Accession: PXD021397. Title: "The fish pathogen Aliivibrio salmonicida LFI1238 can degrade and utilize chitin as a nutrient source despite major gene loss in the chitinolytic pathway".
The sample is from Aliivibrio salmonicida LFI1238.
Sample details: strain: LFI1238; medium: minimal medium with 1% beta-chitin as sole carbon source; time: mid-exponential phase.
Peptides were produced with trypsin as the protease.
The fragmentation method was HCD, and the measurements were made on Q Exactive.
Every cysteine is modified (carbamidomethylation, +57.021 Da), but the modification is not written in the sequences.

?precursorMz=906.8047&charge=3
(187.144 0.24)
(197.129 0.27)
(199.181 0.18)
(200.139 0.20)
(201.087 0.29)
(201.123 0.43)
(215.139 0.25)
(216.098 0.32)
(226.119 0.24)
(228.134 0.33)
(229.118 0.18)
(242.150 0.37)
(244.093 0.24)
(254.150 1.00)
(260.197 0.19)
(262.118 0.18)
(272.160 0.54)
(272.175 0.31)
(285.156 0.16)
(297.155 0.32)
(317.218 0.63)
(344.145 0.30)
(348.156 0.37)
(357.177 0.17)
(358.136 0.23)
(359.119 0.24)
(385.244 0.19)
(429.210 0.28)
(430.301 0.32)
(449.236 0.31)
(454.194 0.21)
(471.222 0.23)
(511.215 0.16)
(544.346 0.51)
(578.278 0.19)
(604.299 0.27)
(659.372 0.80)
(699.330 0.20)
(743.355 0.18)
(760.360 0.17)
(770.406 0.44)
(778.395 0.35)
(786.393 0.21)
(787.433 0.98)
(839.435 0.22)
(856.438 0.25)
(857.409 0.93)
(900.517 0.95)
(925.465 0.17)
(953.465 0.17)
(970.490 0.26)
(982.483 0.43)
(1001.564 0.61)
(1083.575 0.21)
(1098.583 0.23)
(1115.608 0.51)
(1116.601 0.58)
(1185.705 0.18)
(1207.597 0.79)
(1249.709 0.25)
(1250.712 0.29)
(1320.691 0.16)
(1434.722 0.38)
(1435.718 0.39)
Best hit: no peptide assigned